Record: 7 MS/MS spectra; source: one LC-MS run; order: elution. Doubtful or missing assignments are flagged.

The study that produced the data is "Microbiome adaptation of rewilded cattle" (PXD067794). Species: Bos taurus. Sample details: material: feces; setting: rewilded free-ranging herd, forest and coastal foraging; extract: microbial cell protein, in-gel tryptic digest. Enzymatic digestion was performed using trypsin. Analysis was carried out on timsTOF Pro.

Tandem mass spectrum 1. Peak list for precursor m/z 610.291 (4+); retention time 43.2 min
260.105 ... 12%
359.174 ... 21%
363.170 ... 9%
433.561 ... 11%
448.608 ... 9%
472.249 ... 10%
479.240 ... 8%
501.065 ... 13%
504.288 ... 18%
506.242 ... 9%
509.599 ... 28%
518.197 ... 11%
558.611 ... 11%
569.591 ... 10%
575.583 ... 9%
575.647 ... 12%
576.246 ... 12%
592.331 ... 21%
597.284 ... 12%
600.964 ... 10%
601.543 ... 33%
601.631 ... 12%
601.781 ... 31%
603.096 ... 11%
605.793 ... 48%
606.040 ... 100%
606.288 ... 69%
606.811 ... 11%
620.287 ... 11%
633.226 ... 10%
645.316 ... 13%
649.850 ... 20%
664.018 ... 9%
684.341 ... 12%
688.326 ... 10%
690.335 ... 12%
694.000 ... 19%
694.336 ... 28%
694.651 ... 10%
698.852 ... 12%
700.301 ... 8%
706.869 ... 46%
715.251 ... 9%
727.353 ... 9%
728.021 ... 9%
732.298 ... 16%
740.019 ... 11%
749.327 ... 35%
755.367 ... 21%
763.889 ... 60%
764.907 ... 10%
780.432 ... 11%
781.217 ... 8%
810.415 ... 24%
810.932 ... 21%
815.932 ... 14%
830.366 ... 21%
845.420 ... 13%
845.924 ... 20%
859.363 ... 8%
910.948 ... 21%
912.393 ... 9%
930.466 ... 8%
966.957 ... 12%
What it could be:
#1 W[+15.9949]GVFNEYNNDQKFYLSNKR (confidence 75%)
Precursor neutral mass: 2437.135 Da
Ions assigned:
260.105 ... 12% b2
359.174 ... 21% b3
363.170 ... 9% unknown
433.561 ... 11% y10(3+)
448.608 ... 9% unknown
472.249 ... 10% unknown
479.240 ... 8% unknown
501.065 ... 13% unknown
504.288 ... 18% y4
506.242 ... 9% b4
509.599 ... 28% y12(3+)
518.197 ... 11% unknown
558.611 ... 11% unknown
569.591 ... 10% unknown
575.583 ... 9% unknown
575.647 ... 12% unknown
576.246 ... 12% unknown
592.331 ... 21% y9(2+)
597.284 ... 12% unknown
600.964 ... 10% unknown
601.543 ... 33% unknown
601.631 ... 12% unknown
601.781 ... 31% unknown
603.096 ... 11% unknown
605.793 ... 48% prec-H2O(4+)
606.040 ... 100% prec-NH3(4+)
606.288 ... 69% prec-NH3(4+) iso1
606.811 ... 11% unknown
620.287 ... 11% b5
633.226 ... 10% unknown
645.316 ... 13% unknown
649.850 ... 20% y10(2+)
664.018 ... 9% unknown
684.341 ... 12% unknown
688.326 ... 10% unknown
690.335 ... 12% unknown
694.000 ... 19% y16(3+)
694.336 ... 28% y16(3+) iso1
694.651 ... 10% unknown
698.852 ... 12% unknown
700.301 ... 8% unknown
706.869 ... 46% y11(2+)
715.251 ... 9% unknown
727.353 ... 9% unknown
728.021 ... 9% unknown
732.298 ... 16% b6-NH3
740.019 ... 11% unknown
749.327 ... 35% b6
755.367 ... 21% y12-NH3(2+)
763.889 ... 60% y12(2+)
764.907 ... 10% unknown
780.432 ... 11% y6
781.217 ... 8% unknown
810.415 ... 24% unknown
810.932 ... 21% unknown
815.932 ... 14% unknown
830.366 ... 21% unknown
845.420 ... 13% y13(2+)
845.924 ... 20% y13(2+) iso1
859.363 ... 8% unknown
910.948 ... 21% unknown
912.393 ... 9% b7
930.466 ... 8% unknown
966.957 ... 12% y15(2+)

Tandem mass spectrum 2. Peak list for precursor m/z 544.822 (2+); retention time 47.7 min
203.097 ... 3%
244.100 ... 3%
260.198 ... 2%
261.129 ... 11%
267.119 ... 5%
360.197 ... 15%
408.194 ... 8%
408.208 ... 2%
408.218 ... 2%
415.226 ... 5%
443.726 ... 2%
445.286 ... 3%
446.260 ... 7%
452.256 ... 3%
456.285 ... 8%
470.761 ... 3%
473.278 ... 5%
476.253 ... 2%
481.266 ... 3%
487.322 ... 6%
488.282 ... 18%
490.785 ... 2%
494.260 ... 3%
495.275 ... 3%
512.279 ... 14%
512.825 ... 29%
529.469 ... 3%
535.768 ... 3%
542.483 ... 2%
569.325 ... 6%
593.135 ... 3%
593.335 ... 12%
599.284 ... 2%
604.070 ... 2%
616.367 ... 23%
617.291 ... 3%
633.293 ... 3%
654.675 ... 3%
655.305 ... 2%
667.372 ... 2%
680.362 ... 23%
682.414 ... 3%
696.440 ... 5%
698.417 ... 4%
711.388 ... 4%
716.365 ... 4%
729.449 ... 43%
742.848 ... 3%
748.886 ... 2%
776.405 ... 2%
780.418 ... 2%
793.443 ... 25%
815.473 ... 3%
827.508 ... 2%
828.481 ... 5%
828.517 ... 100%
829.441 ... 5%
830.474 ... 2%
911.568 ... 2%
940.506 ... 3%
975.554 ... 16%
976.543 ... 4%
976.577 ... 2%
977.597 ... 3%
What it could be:
#1 IM[+15.9949]VIENIIK (confidence 99%)
Bonds covered: 7 of 8
From protein: Complement C3 (C3, Q2UVX4)
Precursor neutral mass: 1087.629 Da
Residues the ladder does not order: I8-K9
Ions assigned:
203.097 ... 3% unknown
244.100 ... 3% unknown
260.198 ... 2% y2
261.129 ... 11% b2
267.119 ... 5% unknown
360.197 ... 15% b3
408.194 ... 8% unknown
408.208 ... 2% unknown
408.218 ... 2% unknown
415.226 ... 5% unknown
443.726 ... 2% unknown
445.286 ... 3% a4
446.260 ... 7% unknown
452.256 ... 3% unknown
456.285 ... 8% y8-CH4SO(2+)
470.761 ... 3% unknown
473.278 ... 5% b4
476.253 ... 2% unknown
481.266 ... 3% unknown
487.322 ... 6% y4
488.282 ... 18% y8(2+)
490.785 ... 2% unknown
494.260 ... 3% unknown
495.275 ... 3% unknown
512.279 ... 14% unknown
512.825 ... 29% prec-CH4SO(2+)
529.469 ... 3% unknown
535.768 ... 3% unknown
542.483 ... 2% unknown
569.325 ... 6% unknown
593.135 ... 3% unknown
593.335 ... 12% unknown
599.284 ... 2% unknown
604.070 ... 2% unknown
616.367 ... 23% y5
617.291 ... 3% unknown
633.293 ... 3% unknown
654.675 ... 3% unknown
655.305 ... 2% unknown
667.372 ... 2% unknown
680.362 ... 23% unknown
682.414 ... 3% unknown
696.440 ... 5% unknown
698.417 ... 4% unknown
711.388 ... 4% unknown
716.365 ... 4% b6
729.449 ... 43% y6
742.848 ... 3% unknown
748.886 ... 2% unknown
776.405 ... 2% unknown
780.418 ... 2% unknown
793.443 ... 25% unknown
815.473 ... 3% unknown
827.508 ... 2% unknown
828.481 ... 5% unknown
828.517 ... 100% y7
829.441 ... 5% b7
830.474 ... 2% unknown
911.568 ... 2% unknown
940.506 ... 3% unknown
975.554 ... 16% y8
976.543 ... 4% unknown
976.577 ... 2% unknown
977.597 ... 3% unknown

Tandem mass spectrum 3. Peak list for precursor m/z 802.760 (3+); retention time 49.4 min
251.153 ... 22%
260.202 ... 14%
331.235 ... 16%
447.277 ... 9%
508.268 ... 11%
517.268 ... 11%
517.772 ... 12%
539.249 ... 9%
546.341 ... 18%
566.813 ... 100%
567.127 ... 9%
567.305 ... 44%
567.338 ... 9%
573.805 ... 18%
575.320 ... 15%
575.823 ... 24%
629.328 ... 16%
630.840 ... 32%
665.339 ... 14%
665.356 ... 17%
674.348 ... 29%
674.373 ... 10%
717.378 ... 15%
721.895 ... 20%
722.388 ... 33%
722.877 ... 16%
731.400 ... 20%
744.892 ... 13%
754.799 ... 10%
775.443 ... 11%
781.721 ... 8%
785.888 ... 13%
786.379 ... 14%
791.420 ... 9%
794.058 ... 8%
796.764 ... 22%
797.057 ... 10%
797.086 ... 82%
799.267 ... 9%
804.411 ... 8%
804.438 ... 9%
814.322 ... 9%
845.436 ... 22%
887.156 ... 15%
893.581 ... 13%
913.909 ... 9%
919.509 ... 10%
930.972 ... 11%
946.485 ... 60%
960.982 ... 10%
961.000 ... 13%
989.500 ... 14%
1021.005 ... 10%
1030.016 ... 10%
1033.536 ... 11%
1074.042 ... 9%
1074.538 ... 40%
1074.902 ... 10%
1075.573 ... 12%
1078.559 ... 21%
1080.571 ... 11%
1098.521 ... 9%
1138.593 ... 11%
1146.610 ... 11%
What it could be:
#1 HIPVVTQGSNVQSLTQDDGVAKL (confidence 99%)
Bonds covered: 14 of 22
From protein: Complement C3 (C3, Q2UVX4)
Precursor neutral mass: 2405.258 Da
Residues the ladder does not order: H1-I2, P3-V4, T6-Q7, G8-S9, D17-V20, K22-L23
Ions assigned:
251.153 ... 22% b2
260.202 ... 14% y2
331.235 ... 16% y3
447.277 ... 9% b4
508.268 ... 11% b10-H2O(2+)
517.268 ... 11% b10(2+)
517.772 ... 12% b10(2+) iso1
539.249 ... 9% unknown
546.341 ... 18% b5
566.813 ... 100% b11(2+)
567.127 ... 9% unknown
567.305 ... 44% unknown
567.338 ... 9% unknown
573.805 ... 18% y11(2+)
575.320 ... 15% unknown
575.823 ... 24% unknown
629.328 ... 16% y12-NH3(2+)
630.840 ... 32% b12(2+)
665.339 ... 14% unknown
665.356 ... 17% b13-H2O(2+)
674.348 ... 29% b13(2+)
674.373 ... 10% unknown
717.378 ... 15% y7
721.895 ... 20% b14-H2O(2+)
722.388 ... 33% b14-NH3(2+)
722.877 ... 16% unknown
731.400 ... 20% unknown
744.892 ... 13% unknown
754.799 ... 10% unknown
775.443 ... 11% b7
781.721 ... 8% unknown
785.888 ... 13% unknown
786.379 ... 14% unknown
791.420 ... 9% unknown
794.058 ... 8% unknown
796.764 ... 22% prec-H2O(3+)
797.057 ... 10% unknown
797.086 ... 82% prec-NH3(3+)
799.267 ... 9% unknown
804.411 ... 8% unknown
804.438 ... 9% unknown
814.322 ... 9% unknown
845.436 ... 22% y8
887.156 ... 15% unknown
893.581 ... 13% unknown
913.909 ... 9% unknown
919.509 ... 10% b9
930.972 ... 11% y18(2+)
946.485 ... 60% y9
960.982 ... 10% unknown
961.000 ... 13% unknown
989.500 ... 14% unknown
1021.005 ... 10% unknown
1030.016 ... 10% b20-NH3(2+)
1033.536 ... 11% b10
1074.042 ... 9% b21(2+)
1074.538 ... 40% unknown
1074.902 ... 10% unknown
1075.573 ... 12% unknown
1078.559 ... 21% y21(2+)
1080.571 ... 11% unknown
1098.521 ... 9% unknown
1138.593 ... 11% unknown
1146.610 ... 11% y11

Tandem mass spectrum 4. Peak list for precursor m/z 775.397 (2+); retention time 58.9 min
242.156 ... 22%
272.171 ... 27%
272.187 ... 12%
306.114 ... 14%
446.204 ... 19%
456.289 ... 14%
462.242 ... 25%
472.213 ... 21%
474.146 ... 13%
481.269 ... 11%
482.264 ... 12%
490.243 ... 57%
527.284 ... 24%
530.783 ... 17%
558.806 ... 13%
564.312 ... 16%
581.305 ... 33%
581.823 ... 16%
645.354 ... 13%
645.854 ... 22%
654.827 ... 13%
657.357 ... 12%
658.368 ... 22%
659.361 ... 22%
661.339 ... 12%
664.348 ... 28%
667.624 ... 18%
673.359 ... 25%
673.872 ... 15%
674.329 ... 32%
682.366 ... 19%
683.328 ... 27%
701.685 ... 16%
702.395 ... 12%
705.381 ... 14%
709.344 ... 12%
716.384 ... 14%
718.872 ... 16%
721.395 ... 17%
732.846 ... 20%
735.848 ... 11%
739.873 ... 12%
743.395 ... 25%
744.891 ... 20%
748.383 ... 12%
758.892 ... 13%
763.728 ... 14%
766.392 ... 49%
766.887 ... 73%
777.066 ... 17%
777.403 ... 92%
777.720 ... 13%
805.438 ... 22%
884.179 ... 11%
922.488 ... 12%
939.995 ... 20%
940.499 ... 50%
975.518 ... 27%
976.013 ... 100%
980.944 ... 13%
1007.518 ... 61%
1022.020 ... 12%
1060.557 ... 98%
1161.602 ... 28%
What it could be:
#1 ALGM[+15.9949]TPSAFW[+15.9949]ALPR (confidence 90%)
Bonds covered: 11 of 13
From protein: Villin-1 (VIL1, Q3SZP7)
Precursor neutral mass: 1548.779 Da
Residues the ladder does not order: A11-L12, P13-R14
Ions assigned:
242.156 ... 22% unknown
272.171 ... 27% y2
272.187 ... 12% unknown
306.114 ... 14% internal GM[+15.9949]T
446.204 ... 19% unknown
456.289 ... 14% y4
462.242 ... 25% unknown
472.213 ... 21% b5-H2O
474.146 ... 13% unknown
481.269 ... 11% unknown
482.264 ... 12% y8(2+)
490.243 ... 57% unknown
527.284 ... 24% unknown
530.783 ... 17% y9(2+)
558.806 ... 13% unknown
564.312 ... 16% unknown
581.305 ... 33% y10(2+)
581.823 ... 16% unknown
645.354 ... 13% unknown
645.854 ... 22% unknown
654.827 ... 13% y11(2+)
657.357 ... 12% unknown
658.368 ... 22% y5
659.361 ... 22% unknown
661.339 ... 12% unknown
664.348 ... 28% unknown
667.624 ... 18% unknown
673.359 ... 25% unknown
673.872 ... 15% unknown
674.329 ... 32% b7
682.366 ... 19% unknown
683.328 ... 27% y12(2+)
701.685 ... 16% unknown
702.395 ... 12% unknown
705.381 ... 14% unknown
709.344 ... 12% unknown
716.384 ... 14% unknown
718.872 ... 16% unknown
721.395 ... 17% unknown
732.846 ... 20% unknown
735.848 ... 11% unknown
739.873 ... 12% y13(2+)
743.395 ... 25% prec-CH4SO(2+)
744.891 ... 20% unknown
748.383 ... 12% unknown
758.892 ... 13% unknown
763.728 ... 14% unknown
766.392 ... 49% prec-H2O(2+)
766.887 ... 73% prec-NH3(2+)
777.066 ... 17% unknown
777.403 ... 92% unknown
777.720 ... 13% unknown
805.438 ... 22% y6
884.179 ... 11% unknown
922.488 ... 12% unknown
939.995 ... 20% unknown
940.499 ... 50% unknown
975.518 ... 27% unknown
976.013 ... 100% unknown
980.944 ... 13% unknown
1007.518 ... 61% unknown
1022.020 ... 12% unknown
1060.557 ... 98% y9
1161.602 ... 28% y10

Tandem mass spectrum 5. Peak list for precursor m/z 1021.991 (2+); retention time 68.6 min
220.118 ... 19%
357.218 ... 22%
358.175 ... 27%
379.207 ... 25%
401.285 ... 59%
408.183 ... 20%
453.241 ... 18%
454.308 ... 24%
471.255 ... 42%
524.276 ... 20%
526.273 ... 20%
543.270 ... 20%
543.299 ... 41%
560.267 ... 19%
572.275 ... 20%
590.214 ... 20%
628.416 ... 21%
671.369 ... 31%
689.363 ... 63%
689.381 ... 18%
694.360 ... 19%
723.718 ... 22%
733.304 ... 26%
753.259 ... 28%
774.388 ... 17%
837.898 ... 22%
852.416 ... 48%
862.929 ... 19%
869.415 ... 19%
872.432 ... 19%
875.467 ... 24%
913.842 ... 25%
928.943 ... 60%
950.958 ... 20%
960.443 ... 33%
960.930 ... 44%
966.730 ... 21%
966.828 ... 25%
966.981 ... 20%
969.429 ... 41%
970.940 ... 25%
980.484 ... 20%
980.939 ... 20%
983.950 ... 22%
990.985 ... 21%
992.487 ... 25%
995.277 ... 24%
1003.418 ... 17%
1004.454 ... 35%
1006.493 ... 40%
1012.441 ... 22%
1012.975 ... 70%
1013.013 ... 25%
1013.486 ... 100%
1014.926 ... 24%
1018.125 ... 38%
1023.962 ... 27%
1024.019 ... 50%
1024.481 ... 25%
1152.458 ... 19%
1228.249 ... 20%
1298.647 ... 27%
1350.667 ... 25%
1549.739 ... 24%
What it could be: not identified
Precursor neutral mass: 2041.967 Da

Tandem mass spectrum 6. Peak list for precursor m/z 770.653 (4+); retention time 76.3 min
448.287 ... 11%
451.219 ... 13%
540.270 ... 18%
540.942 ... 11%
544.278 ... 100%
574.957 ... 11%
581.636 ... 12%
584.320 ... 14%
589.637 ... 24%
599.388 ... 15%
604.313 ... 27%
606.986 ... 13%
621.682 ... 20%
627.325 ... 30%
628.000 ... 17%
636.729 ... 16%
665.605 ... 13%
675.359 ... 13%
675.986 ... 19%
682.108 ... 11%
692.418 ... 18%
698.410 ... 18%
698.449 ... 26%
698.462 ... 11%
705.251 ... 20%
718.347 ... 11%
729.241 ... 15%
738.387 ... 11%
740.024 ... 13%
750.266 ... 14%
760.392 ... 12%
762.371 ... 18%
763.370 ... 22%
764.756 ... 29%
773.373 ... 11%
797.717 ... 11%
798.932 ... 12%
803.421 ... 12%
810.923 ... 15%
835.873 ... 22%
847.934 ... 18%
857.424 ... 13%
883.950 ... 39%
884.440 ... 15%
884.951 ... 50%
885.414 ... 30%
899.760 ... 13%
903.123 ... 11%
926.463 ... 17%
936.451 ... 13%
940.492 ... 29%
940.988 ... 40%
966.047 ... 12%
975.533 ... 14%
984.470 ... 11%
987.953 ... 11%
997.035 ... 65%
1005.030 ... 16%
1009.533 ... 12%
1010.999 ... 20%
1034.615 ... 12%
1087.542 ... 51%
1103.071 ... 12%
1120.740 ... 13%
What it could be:
#1 KREVFAPSSIFQDNFLIPDISAP[+15.9949]GTWK (confidence 20%)
#2 KREVFAPSSIFQDNFLIPDISAPGTW[+15.9949]K (confidence 15%)
Precursor neutral mass: 3078.583 Da
Ions assigned (top candidate):
448.287 ... 11% unknown
451.219 ... 13% unknown
540.270 ... 18% unknown
540.942 ... 11% unknown
544.278 ... 100% y10(2+)
574.957 ... 11% unknown
581.636 ... 12% unknown
584.320 ... 14% unknown
589.637 ... 24% b15(3+)
599.388 ... 15% unknown
604.313 ... 27% y5
606.986 ... 13% unknown
621.682 ... 20% unknown
627.325 ... 30% b16(3+)
628.000 ... 17% unknown
636.729 ... 16% unknown
665.605 ... 13% unknown
675.359 ... 13% unknown
675.986 ... 19% unknown
682.108 ... 11% unknown
692.418 ... 18% unknown
698.410 ... 18% unknown
698.449 ... 26% unknown
698.462 ... 11% unknown
705.251 ... 20% unknown
718.347 ... 11% unknown
729.241 ... 15% unknown
738.387 ... 11% unknown
740.024 ... 13% unknown
750.266 ... 14% unknown
760.392 ... 12% unknown
762.371 ... 18% y7
763.370 ... 22% unknown
764.756 ... 29% unknown
773.373 ... 11% unknown
797.717 ... 11% unknown
798.932 ... 12% unknown
803.421 ... 12% unknown
810.923 ... 15% unknown
835.873 ... 22% unknown
847.934 ... 18% unknown
857.424 ... 13% unknown
883.950 ... 39% b15(2+)
884.440 ... 15% unknown
884.951 ... 50% unknown
885.414 ... 30% unknown
899.760 ... 13% unknown
903.123 ... 11% unknown
926.463 ... 17% unknown
936.451 ... 13% unknown
940.492 ... 29% b16(2+)
940.988 ... 40% b16(2+) iso1
966.047 ... 12% unknown
975.533 ... 14% unknown
984.470 ... 11% unknown
987.953 ... 11% unknown
997.035 ... 65% b17(2+)
1005.030 ... 16% unknown
1009.533 ... 12% unknown
1010.999 ... 20% unknown
1034.615 ... 12% unknown
1087.542 ... 51% y10
1103.071 ... 12% b19(2+)
1120.740 ... 13% unknown

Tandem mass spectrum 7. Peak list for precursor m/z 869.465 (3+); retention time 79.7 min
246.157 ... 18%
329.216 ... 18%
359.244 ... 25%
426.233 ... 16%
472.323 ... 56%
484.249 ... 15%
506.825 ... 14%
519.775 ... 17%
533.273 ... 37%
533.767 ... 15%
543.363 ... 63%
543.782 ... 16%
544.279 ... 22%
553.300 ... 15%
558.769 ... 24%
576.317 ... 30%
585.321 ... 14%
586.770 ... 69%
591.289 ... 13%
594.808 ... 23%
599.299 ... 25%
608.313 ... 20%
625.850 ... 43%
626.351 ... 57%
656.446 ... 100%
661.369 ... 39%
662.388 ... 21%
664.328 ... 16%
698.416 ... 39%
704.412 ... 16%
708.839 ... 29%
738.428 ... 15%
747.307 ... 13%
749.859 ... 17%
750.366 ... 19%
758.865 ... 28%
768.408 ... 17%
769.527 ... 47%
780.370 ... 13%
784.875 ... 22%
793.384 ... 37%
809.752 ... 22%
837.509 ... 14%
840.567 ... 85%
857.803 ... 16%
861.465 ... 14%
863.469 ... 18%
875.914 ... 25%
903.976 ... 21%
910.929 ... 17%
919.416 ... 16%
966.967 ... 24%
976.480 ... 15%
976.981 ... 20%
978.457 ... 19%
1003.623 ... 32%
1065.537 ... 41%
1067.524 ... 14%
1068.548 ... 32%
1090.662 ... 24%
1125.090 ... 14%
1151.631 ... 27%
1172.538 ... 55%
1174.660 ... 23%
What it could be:
#1 EEPNQKLYNVEATSYALLALLAR (confidence 99%)
Bonds covered: 12 of 22
Precursor neutral mass: 2605.373 Da
Residues the ladder does not order: P3-N9, E11-T13, A22-R23
Ions assigned:
246.157 ... 18% y2
329.216 ... 18% unknown
359.244 ... 25% y3
426.233 ... 16% unknown
472.323 ... 56% y4
484.249 ... 15% unknown
506.825 ... 14% unknown
519.775 ... 17% unknown
533.273 ... 37% unknown
533.767 ... 15% unknown
543.363 ... 63% y5
543.782 ... 16% unknown
544.279 ... 22% unknown
553.300 ... 15% unknown
558.769 ... 24% b9(2+)
576.317 ... 30% unknown
585.321 ... 14% unknown
586.770 ... 69% unknown
591.289 ... 13% unknown
594.808 ... 23% unknown
599.299 ... 25% b10-H2O(2+)
608.313 ... 20% b10(2+)
625.850 ... 43% unknown
626.351 ... 57% unknown
656.446 ... 100% y6
661.369 ... 39% unknown
662.388 ... 21% unknown
664.328 ... 16% unknown
698.416 ... 39% unknown
704.412 ... 16% unknown
708.839 ... 29% unknown
738.428 ... 15% unknown
747.307 ... 13% unknown
749.859 ... 17% b13-H2O(2+)
750.366 ... 19% b13-NH3(2+)
758.865 ... 28% b13(2+)
768.408 ... 17% unknown
769.527 ... 47% y7
780.370 ... 13% unknown
784.875 ... 22% unknown
793.384 ... 37% b14-H2O(2+)
809.752 ... 22% unknown
837.509 ... 14% unknown
840.567 ... 85% y8
857.803 ... 16% unknown
861.465 ... 14% unknown
863.469 ... 18% prec-H2O(3+)
875.914 ... 25% unknown
903.976 ... 21% unknown
910.929 ... 17% b16-NH3(2+)
919.416 ... 16% b16(2+)
966.967 ... 24% b17-H2O(2+)
976.480 ... 15% unknown
976.981 ... 20% unknown
978.457 ... 19% unknown
1003.623 ... 32% y9
1065.537 ... 41% unknown
1067.524 ... 14% unknown
1068.548 ... 32% unknown
1090.662 ... 24% y10
1125.090 ... 14% unknown
1151.631 ... 27% unknown
1172.538 ... 55% unknown
1174.660 ... 23% y21(2+)